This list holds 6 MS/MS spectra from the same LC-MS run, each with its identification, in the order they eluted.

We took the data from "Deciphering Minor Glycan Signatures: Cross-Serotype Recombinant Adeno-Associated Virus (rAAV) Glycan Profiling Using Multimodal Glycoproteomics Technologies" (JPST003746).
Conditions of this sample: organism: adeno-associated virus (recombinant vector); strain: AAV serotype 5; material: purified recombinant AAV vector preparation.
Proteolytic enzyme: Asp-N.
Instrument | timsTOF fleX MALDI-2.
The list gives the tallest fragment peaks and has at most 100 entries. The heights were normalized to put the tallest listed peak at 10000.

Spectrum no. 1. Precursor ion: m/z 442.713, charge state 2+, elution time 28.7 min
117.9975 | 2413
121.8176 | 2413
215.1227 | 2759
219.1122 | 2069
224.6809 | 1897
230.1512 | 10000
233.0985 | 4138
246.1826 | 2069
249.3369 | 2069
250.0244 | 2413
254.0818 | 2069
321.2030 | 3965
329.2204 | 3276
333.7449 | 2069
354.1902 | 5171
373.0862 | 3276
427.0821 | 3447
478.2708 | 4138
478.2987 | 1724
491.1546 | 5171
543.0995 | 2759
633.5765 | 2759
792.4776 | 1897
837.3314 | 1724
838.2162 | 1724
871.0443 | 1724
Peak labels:
mz,ion
246.1826,y2 +KV
478.2708,y4 +MT
329.2204,y3-H2O
Peptide: DGAYMTKV
Estimated confidence: 90%
Other contenders: nothing close

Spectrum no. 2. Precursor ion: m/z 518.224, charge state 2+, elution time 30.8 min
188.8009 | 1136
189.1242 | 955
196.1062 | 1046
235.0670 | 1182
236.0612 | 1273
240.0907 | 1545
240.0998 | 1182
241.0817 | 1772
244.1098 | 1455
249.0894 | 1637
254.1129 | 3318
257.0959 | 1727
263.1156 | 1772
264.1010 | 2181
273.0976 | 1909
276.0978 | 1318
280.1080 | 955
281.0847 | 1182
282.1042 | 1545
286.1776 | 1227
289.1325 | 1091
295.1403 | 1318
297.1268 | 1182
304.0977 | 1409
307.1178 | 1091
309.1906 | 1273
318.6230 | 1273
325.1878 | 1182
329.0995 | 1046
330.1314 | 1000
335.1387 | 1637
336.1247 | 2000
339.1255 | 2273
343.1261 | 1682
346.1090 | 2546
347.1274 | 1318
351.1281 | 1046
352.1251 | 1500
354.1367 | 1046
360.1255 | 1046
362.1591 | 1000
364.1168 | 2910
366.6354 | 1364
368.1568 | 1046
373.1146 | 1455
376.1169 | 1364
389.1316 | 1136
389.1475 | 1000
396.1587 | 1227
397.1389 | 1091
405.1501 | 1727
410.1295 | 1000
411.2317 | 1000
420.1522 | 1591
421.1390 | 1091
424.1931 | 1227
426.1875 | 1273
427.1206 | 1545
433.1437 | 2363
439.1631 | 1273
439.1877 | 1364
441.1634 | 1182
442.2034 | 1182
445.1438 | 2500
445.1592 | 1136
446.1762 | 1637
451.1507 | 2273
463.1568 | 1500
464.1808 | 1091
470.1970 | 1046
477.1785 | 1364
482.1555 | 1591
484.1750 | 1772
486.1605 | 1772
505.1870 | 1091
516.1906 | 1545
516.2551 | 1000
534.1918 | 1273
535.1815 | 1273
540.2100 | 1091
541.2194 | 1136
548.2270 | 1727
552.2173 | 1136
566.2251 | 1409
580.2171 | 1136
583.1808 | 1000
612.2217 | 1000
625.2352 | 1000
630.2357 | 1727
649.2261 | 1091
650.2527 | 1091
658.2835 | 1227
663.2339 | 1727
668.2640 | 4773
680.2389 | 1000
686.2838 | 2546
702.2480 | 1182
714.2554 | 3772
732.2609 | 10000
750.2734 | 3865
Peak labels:
mz,ion
189.1242,y2 +LG
286.1776,y3 +P
364.1168,b3 +DTM(ox)
451.1507,b4 +S
750.2734,b9
325.1878,y4-H2O
346.1090,b3-H2O
433.1437,b4-H2O
732.2609,b9-H2O
336.1247,a3
Peptide: DTM(ox)SAGGGGPLG
Estimated confidence: 90%
Other contenders: nothing close

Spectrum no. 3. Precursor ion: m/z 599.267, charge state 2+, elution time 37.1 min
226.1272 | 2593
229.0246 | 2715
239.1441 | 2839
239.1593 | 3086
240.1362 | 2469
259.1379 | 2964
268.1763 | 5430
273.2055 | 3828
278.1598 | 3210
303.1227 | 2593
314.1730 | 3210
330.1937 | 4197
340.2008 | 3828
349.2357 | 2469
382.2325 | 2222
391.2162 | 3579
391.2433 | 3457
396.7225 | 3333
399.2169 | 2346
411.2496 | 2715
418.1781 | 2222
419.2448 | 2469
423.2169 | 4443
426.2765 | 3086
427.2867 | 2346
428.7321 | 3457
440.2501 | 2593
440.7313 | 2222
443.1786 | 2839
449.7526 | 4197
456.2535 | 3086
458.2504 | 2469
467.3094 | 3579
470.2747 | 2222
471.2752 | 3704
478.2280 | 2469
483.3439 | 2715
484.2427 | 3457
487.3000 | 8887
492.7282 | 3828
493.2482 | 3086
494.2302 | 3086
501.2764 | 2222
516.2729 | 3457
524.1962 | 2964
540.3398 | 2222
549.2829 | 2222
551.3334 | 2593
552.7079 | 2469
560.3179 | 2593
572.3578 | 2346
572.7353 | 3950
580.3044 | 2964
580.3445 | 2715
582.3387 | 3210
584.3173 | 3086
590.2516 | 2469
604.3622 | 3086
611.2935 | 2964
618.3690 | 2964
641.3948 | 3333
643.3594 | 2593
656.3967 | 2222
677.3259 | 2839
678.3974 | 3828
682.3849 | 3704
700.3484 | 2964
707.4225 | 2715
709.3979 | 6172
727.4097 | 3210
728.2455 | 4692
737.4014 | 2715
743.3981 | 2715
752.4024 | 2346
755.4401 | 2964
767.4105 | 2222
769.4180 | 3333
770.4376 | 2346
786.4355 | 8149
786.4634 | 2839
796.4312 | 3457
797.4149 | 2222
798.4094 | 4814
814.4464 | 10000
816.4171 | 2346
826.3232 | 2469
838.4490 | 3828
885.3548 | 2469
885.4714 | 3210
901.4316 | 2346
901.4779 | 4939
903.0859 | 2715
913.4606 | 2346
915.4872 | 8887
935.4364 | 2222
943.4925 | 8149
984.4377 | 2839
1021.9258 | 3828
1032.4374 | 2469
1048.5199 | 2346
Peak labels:
mz,ion
314.1730,b3 +DVV
470.2747,b4 +R
727.4097,b6 +KE
814.4464,b7 +S
943.4925,b8 +E
709.3979,b6-H2O
796.4312,b7-H2O
797.4149,b7-NH3
399.2169,b7-NH3 2+
Peptide: DVVRKESESC[+45.9877]
Estimated confidence: 90%
Other contenders: nothing close

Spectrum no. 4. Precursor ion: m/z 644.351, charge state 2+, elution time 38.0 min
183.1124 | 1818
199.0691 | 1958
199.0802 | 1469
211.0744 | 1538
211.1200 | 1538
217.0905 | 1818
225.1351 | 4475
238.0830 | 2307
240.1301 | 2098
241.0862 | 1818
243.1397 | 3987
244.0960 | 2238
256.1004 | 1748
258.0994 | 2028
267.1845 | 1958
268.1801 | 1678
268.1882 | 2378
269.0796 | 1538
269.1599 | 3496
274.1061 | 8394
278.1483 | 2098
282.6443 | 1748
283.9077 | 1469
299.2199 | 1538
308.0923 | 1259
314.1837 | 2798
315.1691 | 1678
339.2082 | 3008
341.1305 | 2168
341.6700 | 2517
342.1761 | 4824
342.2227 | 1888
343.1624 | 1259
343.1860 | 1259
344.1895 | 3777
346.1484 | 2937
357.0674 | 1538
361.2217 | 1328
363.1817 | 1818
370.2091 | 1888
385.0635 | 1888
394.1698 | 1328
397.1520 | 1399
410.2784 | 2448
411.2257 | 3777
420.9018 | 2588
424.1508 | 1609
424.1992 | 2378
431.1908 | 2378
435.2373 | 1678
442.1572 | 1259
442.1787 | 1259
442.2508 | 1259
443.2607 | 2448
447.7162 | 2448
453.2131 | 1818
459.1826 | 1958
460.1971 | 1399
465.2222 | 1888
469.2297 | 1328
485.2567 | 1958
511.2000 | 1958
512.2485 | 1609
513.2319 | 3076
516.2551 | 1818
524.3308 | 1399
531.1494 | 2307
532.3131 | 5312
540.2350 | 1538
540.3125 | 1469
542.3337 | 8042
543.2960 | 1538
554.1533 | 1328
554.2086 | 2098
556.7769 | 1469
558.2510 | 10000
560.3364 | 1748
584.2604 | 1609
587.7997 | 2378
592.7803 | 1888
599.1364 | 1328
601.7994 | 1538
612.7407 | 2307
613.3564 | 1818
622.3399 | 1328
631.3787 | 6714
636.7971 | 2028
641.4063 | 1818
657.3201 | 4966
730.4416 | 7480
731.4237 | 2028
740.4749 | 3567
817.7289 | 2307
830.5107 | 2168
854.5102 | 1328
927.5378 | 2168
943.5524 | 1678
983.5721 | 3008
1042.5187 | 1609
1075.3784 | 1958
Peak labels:
mz,ion
532.3131,y6
631.3787,y7 +V
730.4416,y8 +V
943.5524,y10 +NV
274.1061,b3 +DTG
459.1826,b5 +AN
558.2510,b6 +V
657.3201,b7 +V
613.3564,y7-H2O
199.0691,b2-H2O
442.1572,b5-NH3
540.2350,b6-H2O
431.1908,a5
342.1761,int(GANV)
Peptide: DTGANVVVTGGKVA
Estimated confidence: 90%
Other contenders: nothing close

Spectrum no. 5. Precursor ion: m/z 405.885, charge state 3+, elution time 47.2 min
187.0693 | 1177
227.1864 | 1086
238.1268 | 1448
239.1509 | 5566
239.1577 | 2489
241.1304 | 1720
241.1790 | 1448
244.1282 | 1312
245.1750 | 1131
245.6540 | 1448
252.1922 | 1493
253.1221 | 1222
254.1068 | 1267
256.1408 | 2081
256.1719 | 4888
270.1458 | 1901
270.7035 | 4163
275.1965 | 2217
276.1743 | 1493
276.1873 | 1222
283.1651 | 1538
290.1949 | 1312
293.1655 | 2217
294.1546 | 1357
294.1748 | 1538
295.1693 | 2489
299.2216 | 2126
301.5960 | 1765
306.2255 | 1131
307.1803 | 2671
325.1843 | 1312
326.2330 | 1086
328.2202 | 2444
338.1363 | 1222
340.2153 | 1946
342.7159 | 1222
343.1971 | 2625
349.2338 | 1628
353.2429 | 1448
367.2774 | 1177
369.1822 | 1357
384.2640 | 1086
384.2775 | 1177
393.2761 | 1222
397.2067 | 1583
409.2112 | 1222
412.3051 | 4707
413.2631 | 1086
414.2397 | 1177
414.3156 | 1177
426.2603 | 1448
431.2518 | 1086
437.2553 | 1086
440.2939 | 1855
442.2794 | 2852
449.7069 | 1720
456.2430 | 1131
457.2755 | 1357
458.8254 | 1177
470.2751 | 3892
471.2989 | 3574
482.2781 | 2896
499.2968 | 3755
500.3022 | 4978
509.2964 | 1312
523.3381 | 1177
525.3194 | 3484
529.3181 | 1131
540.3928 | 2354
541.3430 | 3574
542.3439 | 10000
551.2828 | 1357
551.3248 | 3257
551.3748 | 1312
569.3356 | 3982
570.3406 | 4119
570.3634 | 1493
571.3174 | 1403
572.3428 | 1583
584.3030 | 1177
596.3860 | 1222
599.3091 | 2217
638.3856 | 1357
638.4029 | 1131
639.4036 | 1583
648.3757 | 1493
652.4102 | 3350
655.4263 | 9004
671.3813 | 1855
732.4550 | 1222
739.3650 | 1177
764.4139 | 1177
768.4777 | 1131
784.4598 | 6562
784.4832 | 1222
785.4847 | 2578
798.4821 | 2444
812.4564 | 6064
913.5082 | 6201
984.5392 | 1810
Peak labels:
mz,ion
244.1282,b2 +DK
343.1971,b3 +V
499.2968,b4 +R
570.3406,b5 +A
812.4564,b7 +LE
187.0693,y2-NH3
325.1843,b3-H2O
482.2781,b4-NH3
471.2989,a4
784.4598,a7
Peptide: DKVRALEEANA
Estimated confidence: 90%
Other contenders: nothing close

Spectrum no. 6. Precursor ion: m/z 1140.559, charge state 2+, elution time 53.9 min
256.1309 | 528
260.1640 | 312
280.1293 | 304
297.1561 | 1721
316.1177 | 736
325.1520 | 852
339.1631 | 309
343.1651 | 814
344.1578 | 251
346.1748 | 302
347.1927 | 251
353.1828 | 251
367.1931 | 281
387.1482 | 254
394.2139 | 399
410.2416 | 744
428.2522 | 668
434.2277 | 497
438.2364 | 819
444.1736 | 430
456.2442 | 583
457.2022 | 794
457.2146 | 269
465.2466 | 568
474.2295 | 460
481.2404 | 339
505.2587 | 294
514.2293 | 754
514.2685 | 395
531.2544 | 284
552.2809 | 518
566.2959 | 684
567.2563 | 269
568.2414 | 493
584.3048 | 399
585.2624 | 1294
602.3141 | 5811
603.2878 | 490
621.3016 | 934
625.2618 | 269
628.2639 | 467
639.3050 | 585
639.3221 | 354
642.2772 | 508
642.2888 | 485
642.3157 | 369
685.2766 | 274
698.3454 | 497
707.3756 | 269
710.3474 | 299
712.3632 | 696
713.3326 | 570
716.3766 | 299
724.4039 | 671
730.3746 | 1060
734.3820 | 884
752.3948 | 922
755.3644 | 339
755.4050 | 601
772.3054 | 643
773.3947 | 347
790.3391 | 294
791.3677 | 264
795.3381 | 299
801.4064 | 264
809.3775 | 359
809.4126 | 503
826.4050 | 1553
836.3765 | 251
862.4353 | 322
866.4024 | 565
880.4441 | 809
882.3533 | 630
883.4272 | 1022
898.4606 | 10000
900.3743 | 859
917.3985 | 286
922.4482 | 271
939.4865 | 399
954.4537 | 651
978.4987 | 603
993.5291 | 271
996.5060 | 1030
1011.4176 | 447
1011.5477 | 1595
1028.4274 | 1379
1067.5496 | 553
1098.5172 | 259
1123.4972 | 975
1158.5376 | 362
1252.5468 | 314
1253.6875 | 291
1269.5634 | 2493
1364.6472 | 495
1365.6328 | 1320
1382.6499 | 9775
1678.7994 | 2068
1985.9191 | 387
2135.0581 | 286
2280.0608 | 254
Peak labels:
mz,ion
260.1640,y3 +LGA
347.1927,y4 +S
434.2277,y5 +S
505.2587,y6 +A
602.3141,y7 +P
730.3746,y8 +Q
801.4064,y9 +A
898.4606,y10 +P
1011.5477,y11 +I
316.1177,b3 +DAE
387.1482,b4 +A
444.1736,b5 +G
628.2639,b7 +PS
685.2766,b8 +G
772.3054,b9 +S
900.3743,b10 +Q
1028.4274,b11 +Q
1269.5634,b13 +LQ
1382.6499,b14 +I
1678.7994,b17 +PAQ
584.3048,y7-H2O
712.3632,y8-H2O
713.3326,y8-NH3
880.4441,y10-H2O
993.5291,y11-H2O
882.3533,b10-H2O
1011.4176,b11-NH3
1123.4972,b12-H2O
1252.5468,b13-NH3
1364.6472,b14-H2O
1365.6328,b14-NH3
256.1309,int(PAS)
297.1561,int(PAQ)
344.1578,int(SQQ)
410.2416,int(QIPA)
456.2442,int(PASSL)
457.2022,int(PSGSQ)
465.2466,int(PAQPA)
552.2809,int(PAQPAS)
585.2624,int(PSGSQQ)
Peptide: DAEAGPSGSQQLQIPAQPASSLGA
Estimated confidence: 99%
Other contenders: nothing close